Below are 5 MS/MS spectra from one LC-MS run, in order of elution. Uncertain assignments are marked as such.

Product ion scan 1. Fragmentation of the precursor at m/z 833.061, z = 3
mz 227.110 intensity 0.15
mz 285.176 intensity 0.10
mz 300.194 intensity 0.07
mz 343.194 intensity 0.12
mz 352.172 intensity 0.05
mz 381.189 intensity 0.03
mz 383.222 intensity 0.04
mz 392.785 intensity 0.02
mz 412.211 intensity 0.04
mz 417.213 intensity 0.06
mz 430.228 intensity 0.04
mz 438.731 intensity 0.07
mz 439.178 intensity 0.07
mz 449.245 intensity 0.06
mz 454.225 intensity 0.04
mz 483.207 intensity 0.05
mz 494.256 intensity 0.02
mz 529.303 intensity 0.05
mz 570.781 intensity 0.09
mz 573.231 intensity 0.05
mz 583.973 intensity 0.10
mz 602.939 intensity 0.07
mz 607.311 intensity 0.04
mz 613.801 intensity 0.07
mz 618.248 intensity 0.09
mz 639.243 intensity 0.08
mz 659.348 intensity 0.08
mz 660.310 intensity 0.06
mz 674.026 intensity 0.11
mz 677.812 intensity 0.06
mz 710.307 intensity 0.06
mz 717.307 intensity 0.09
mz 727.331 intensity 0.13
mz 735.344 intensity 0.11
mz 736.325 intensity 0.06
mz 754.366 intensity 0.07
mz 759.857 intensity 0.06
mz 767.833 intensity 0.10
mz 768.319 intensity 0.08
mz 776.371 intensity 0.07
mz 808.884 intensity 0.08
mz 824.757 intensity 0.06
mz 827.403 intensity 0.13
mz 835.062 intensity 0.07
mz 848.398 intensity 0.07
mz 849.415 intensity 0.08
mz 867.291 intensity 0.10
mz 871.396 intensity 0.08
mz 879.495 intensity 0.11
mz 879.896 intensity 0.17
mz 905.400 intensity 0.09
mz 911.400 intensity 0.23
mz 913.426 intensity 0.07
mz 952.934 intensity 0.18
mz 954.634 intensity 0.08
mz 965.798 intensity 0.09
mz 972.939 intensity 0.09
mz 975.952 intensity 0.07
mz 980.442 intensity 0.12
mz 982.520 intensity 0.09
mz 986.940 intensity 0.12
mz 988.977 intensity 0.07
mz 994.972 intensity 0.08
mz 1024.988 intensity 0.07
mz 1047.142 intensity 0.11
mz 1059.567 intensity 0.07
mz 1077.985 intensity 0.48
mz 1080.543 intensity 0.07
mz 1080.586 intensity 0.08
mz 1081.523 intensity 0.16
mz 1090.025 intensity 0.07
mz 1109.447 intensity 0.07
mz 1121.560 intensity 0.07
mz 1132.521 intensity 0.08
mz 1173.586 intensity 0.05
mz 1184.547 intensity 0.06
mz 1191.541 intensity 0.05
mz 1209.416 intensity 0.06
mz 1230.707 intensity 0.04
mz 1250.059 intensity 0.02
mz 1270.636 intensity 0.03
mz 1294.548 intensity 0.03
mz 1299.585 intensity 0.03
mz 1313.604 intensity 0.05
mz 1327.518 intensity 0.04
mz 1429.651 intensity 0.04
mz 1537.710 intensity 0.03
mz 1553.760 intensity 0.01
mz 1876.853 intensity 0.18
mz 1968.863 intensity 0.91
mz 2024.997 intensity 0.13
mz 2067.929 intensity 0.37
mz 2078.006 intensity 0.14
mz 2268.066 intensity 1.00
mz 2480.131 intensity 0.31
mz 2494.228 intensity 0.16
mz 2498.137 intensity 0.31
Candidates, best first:
* TQISVFTWTDAIDHGTEM[Oxidation]TATR | strong
Molecular formula: C107H165N29O38S
Explained intensity: 34%
Peak identities:
717.307: y13 2+
767.833: y14 2+
911.400: y16 2+
1968.863: y17
2067.929: y18
1077.985: y19 2+
2268.066: y20
343.194: b3
430.228: b4
529.303: b5
975.952: y17-H2O 2+
412.211: b4-H2O
659.348: b6-NH3

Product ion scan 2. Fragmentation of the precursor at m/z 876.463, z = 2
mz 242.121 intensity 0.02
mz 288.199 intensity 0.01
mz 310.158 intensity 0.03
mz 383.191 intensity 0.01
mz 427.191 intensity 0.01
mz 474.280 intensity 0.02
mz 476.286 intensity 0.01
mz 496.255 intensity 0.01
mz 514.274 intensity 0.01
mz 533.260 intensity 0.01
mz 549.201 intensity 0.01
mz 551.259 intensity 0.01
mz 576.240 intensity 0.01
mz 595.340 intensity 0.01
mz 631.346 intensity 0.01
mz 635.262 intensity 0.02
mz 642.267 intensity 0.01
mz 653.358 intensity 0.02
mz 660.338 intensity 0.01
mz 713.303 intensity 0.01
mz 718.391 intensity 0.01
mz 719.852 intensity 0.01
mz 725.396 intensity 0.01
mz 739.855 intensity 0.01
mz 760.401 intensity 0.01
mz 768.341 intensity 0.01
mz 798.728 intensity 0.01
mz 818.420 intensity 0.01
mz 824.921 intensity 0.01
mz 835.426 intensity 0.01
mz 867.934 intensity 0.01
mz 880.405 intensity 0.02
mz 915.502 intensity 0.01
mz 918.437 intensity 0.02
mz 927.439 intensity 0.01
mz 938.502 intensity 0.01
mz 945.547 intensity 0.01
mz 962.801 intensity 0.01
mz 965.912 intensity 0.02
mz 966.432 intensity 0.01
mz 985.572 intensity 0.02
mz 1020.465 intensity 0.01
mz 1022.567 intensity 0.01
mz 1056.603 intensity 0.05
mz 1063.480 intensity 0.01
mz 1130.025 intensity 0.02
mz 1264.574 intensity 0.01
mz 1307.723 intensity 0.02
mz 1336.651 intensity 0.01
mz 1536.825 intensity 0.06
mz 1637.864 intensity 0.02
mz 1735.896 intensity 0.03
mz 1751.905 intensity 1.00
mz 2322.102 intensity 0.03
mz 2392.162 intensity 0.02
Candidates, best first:
* NTTQNHALVLADWLR | strong
Molecular formula: C77H122N24O23
Explained intensity: 69%
Peak identities:
288.199: y2
474.280: y3
660.338: y5
985.572: y8
1056.603: y9
1307.723: y11
718.391: y12 2+
1536.825: y13
1637.864: y14
880.405: b8
760.401: y13-NH3 2+
427.191: b4-H2O
867.934: precursor-NH3 2+
1751.905: precursor

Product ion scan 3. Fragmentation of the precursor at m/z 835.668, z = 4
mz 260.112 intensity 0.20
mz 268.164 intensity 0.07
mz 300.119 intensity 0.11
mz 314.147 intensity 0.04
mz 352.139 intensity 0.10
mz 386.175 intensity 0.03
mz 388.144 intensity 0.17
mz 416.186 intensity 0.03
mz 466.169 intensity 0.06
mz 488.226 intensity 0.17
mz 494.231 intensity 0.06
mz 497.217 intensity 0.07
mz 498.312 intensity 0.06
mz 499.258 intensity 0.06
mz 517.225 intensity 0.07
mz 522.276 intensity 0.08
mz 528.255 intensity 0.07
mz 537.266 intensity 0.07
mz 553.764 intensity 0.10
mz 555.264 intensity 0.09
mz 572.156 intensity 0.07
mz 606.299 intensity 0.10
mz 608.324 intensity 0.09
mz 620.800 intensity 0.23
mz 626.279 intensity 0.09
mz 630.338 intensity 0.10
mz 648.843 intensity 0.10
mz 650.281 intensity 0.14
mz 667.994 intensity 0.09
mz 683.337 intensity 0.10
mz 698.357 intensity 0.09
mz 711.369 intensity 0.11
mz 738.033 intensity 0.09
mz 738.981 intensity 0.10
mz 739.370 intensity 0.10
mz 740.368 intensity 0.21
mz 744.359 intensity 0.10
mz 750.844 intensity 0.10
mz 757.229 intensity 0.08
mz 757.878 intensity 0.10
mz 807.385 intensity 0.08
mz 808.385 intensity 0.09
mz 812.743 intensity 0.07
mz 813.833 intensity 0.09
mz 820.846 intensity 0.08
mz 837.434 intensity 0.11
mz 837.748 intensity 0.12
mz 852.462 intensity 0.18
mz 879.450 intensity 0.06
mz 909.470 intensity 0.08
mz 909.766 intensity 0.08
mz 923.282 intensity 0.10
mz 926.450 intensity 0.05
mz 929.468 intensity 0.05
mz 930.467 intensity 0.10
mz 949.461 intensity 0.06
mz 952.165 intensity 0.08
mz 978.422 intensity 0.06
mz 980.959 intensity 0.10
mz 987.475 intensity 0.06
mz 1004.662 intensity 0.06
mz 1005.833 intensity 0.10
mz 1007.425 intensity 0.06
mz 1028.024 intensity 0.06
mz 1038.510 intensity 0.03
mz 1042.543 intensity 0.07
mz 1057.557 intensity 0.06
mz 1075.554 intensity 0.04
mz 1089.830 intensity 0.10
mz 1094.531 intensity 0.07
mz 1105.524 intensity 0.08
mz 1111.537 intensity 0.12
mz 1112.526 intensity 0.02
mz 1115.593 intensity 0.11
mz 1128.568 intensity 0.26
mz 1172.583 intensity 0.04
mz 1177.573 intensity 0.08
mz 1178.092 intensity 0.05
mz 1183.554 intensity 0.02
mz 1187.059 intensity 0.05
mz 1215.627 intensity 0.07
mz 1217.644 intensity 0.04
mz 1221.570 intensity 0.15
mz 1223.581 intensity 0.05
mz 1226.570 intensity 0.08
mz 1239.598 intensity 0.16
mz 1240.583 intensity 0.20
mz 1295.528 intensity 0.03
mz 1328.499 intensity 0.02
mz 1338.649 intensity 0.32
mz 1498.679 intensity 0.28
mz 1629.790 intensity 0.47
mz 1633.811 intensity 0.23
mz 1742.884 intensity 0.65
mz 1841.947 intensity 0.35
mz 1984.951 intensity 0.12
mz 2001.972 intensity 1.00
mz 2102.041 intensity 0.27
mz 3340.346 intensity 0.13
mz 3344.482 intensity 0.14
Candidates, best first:
* YPDHLIIGSDQVC[Carbamidomethyl]VLDGEITGKPLTEENAR | strong
Molecular formula: C144H231N39O50S
Explained intensity: 40%
Peak identities:
929.468: y8
1057.557: y9
1215.627: y11
608.324: y11 2+
757.878: y14 2+
1629.790: y15
1742.884: y16
1841.947: y17
2001.972: y18
667.994: y18 3+
1172.583: y21 2+
626.279: b5
739.370: b6
852.462: b7
909.470: b8
1111.537: b10
1239.598: b11
1338.649: b12
1498.679: b13
1984.951: y18-NH3
1221.570: b11-H2O
388.144: internal-GSDQ

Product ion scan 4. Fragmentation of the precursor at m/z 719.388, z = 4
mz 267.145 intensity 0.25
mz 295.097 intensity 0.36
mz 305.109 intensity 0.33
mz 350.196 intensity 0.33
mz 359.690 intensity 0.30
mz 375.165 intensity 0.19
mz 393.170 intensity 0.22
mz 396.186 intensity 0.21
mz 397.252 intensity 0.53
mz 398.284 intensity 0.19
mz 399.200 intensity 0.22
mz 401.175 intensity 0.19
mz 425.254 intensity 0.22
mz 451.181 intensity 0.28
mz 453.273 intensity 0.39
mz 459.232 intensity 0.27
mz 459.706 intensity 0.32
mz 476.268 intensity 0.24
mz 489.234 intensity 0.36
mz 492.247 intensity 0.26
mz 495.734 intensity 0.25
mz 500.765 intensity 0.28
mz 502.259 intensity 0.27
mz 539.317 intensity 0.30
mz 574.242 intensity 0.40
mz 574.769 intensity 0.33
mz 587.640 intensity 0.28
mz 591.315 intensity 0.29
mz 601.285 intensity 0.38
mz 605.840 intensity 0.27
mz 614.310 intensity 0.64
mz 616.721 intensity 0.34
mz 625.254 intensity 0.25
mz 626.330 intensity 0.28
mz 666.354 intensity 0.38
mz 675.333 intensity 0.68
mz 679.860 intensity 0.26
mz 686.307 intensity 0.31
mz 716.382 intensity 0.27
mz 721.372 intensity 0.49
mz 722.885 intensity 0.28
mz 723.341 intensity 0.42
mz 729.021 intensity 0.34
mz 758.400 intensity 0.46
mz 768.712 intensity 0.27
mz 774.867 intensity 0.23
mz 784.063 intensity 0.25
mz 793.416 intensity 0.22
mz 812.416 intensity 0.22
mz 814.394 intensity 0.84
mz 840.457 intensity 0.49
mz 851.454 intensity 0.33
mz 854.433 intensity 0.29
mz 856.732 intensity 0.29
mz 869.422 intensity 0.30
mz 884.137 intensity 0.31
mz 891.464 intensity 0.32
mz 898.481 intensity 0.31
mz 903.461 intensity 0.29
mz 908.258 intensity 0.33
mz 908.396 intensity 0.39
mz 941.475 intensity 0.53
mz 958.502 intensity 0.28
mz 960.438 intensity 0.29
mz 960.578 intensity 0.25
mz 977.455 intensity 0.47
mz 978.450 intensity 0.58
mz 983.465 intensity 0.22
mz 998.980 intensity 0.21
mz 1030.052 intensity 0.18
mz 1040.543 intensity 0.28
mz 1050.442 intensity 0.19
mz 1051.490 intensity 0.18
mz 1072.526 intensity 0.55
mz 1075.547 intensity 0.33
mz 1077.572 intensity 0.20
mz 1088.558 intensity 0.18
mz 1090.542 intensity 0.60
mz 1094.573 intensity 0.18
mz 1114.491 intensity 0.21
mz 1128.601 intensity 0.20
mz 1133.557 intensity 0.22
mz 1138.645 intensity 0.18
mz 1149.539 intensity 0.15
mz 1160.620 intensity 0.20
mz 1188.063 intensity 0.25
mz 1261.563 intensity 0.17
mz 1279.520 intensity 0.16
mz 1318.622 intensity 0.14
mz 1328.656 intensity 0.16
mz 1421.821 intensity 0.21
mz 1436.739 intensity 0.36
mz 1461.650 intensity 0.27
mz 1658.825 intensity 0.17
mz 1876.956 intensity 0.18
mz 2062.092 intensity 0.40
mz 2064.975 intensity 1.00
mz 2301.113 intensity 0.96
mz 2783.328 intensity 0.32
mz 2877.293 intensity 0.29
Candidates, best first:
* LLAEAGYTADKPLTINLLYNTSDLHK | weak
Peak identities:
397.252: y3
814.394: y7
977.455: y8
489.234: y8 2+
1090.542: y9
1160.620: y20 2+
1133.557: b11
722.885: b14 2+
267.145: y2-NH3
960.438: y8-NH3
1072.526: y9-H2O

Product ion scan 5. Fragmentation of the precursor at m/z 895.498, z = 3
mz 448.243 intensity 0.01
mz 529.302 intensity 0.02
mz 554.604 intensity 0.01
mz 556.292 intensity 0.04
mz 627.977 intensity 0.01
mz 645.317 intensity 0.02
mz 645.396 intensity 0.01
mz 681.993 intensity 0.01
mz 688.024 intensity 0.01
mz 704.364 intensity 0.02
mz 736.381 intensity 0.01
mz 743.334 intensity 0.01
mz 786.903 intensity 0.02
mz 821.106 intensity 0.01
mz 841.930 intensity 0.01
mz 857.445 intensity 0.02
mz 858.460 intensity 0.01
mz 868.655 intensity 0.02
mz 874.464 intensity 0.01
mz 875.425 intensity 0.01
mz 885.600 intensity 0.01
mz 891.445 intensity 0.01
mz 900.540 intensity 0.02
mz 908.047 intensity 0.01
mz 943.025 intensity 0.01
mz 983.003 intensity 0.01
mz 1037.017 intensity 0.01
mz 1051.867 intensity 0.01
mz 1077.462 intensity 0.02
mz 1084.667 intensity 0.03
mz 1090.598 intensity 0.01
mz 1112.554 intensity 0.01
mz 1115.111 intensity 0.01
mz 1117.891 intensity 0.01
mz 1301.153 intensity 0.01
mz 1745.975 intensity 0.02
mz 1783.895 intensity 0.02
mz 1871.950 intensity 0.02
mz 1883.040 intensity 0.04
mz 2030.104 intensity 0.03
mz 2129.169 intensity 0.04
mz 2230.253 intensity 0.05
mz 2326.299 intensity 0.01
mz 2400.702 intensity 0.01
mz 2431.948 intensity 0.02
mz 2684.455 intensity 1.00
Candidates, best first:
* IDEVVVFHPLGEQHIASIAQIQLK | strong
Molecular formula: C123H198N32O35
Explained intensity: 71%
Peak identities:
900.540: y8
1084.667: y10
1745.975: y16
1883.040: y17
2030.104: y18
2129.169: y19
556.292: b5
857.445: b15 2+
1871.950: b17
2684.455: precursor

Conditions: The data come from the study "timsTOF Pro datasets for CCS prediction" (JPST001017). This one is from Escherichia coli. Tryptic digest of Escherichia coli proteins was fractionated by strong cation exchange (SCX) StageTips and measured on a trapped ion mobility instrument. The data serve to test a model that predicts peptide collision cross section (CCS) values. Tryptic digest of E. coli proteins, SCX StageTip fractionation, LC-MS/MS on timsTOF Pro with trapped ion mobility. Digestion was done with trypsin. What were the spectra measured on? timsTOF Pro.